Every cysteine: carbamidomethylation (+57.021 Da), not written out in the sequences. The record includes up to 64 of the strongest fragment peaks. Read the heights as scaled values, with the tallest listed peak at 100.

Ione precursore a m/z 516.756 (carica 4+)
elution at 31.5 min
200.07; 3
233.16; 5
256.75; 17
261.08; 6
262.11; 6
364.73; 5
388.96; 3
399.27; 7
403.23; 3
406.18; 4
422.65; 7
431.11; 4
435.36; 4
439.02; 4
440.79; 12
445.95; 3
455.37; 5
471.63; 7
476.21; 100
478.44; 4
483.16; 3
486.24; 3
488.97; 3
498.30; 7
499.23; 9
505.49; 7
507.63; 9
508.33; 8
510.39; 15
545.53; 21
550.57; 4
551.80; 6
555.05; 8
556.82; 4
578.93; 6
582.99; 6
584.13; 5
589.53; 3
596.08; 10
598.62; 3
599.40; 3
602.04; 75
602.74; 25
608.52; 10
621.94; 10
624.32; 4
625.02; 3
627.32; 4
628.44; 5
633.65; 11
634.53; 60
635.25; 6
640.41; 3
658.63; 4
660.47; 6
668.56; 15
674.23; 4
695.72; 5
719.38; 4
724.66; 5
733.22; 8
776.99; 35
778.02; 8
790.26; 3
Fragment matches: 233.16 is a2, 256.75 is y4++, 261.08 is b2, 262.11 is y2, 399.27 is y3, 440.79 is y11+++, 510.39 is b9-H2O++, 545.53 is y14+++, 602.04 is y16+++ or b16+++, 627.32 is y5, 634.53 is y17+++, 776.99 is b14++
Suggested sequence: YPGLADKYESALEDLHSR
P(correct): 99%
Other candidates: -
PTMs: none; Elemental formula: C91H138N24O31; Theoretical neutral mass: 2062.9960 Da; Intensity explained: 40%; Bond coverage: 8 of 17; Neutral mass: 2062.995 Da; Order not shown by the fragments: G3-L4, A5-K7, Y8-E13, S17-R18

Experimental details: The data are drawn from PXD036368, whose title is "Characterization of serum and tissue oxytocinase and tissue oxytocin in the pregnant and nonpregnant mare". The sample under study is from Equus caballus. Digested with trypsin. For these measurements the instrument was Orbitrap Fusion. Fragment m/z values are accurate only to about 0.5.